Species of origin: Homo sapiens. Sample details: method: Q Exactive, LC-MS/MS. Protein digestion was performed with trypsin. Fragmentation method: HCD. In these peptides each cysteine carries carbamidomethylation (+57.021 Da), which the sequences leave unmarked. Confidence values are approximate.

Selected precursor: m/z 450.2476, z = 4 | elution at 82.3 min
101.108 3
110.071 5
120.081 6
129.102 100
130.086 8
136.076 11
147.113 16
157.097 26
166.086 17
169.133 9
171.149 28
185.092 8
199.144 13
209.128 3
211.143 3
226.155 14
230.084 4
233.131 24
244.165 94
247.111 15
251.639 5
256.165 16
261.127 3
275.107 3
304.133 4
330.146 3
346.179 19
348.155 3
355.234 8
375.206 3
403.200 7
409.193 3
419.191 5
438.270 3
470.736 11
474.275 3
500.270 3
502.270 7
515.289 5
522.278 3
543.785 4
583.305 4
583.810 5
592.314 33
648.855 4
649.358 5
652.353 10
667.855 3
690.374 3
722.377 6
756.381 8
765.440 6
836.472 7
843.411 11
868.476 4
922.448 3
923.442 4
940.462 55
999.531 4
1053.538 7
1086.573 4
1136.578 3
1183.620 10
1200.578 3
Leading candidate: GVVVM(ox)IPSYALHRDPK
Confidence: 99%
Chemical formula: C81H132N22O22S
Theoretical neutral mass: 1796.9607 Da
Precursor mass error: +0.3 ppm
Backbone bonds with an ion: 13 of 15
From protein: Cytochrome P450 3A4 (CYP3A4, P08684)
Precursor neutral mass: 1796.961 Da
Ion assignments: {"147.113": "y(1)", "244.165": "y(2)", "515.289": "y(4)", "652.353": "y(5)", "765.440": "y(6)", "836.472": "y(7)", "999.531": "y(8)", "500.270": "y(8)++", "1086.573": "y(9)", "543.785": "y(9)++", "1183.620": "y(10)", "592.314": "y(10)++", "648.855": "y(11)++", "722.377": "y(12)++", "157.097": "b(2)", "256.165": "b(3)", "355.234": "b(4)", "502.270": "b(5)", "130.086": "y(1)-NH3", "226.155": "y(2)-H2O", "583.305": "y(10)-H2O++", "690.374": "y(12)-CH4SO++", "438.270": "b(5)-CH4SO", "129.102": "a(2)", "474.275": "a(5)", "171.149": "internal VV-CO", "185.092": "internal PS", "199.144": "internal VV", "211.143": "internal IP", "233.131": "internal M(ox)I-CO", "247.111": "internal VM(ox)", "261.127": "internal M(ox)I", "330.146": "internal PSY-H2O", "346.179": "internal VVM(ox)", "348.155": "internal PSY", "409.193": "internal HRD", "419.191": "internal PSYA", "522.278": "internal LHRD", "101.108": "imm(K)", "110.071": "imm(H)", "136.076": "imm(Y)", "583.810": "y(10)-H2O++ 13C", "649.358": "y(11)++ 13C"}